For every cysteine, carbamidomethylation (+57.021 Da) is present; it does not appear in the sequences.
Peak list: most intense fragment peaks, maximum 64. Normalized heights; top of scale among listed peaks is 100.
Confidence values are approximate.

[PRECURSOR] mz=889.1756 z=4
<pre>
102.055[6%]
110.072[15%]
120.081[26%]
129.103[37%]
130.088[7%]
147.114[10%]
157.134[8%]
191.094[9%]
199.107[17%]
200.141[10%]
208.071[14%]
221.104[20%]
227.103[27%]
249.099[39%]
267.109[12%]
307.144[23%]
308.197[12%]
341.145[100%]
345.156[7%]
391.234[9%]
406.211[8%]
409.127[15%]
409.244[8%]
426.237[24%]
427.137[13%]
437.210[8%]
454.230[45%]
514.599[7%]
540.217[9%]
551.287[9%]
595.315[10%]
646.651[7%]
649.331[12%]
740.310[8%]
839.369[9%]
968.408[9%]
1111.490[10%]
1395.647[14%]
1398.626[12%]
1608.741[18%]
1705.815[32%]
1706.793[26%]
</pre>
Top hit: (ac)-SHCIAEVEKDAIPENLPPLTADFAEDKDVCK (strong)
Mods: acetylation on the N-terminus | Theoretical neutral mass: 3552.6753 Da | Mass error: -0.6 ppm | Explained intensity: 78% | Backbone bonds with an ion: 15 of 30 | Protein match: Albumin (ALB, P02769) | Location: 310-340 | Species: Bos taurus | Residues whose order the peaks leave open: S1-H2, A5-E6, K9-I12, P13-L16, P18-L19, T20-D22, F23-D26, K27-D28
Peaks accounted for: 102.055 a(1); 110.072 immonium H; 120.081 immonium F; 129.103 y(1)-18; 130.088 y(1)-17; 147.114 y(1); 199.107 PE-28 internal; 227.103 PE internal; 249.099 b(2)-18; 267.109 b(2); 307.144 y(2); 308.197 LPP internal; 341.145 PEN internal; 345.156 CIA internal; 406.211 y(3); 409.127 b(3)-18; 409.244 PPLT internal; 427.137 b(3); 454.230 IPEN internal; 540.217 b(4); 649.331 y(5); 740.310 b(6); 839.369 b(7); 968.408 b(8); 1111.490 y(9); 1395.647 b(12); 1398.626 y(12); 1608.741 y(14); 1705.815 y(15)

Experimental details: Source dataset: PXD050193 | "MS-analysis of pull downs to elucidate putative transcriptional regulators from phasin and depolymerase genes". The sample was prepared from Cupriavidus necator H16. Sample conditions: strain: Re2058/pCB113 (derived from H16); material: promoter pull-down eluate from crude protein extract; medium: mineral salts medium with canola oil and urea; treatment: promoter DNA pull-down. Digestion: trypsin. MS used: Q Exactive HF. Fragment m/z values are singly charged equivalents where a charge could be assigned, and as recorded otherwise.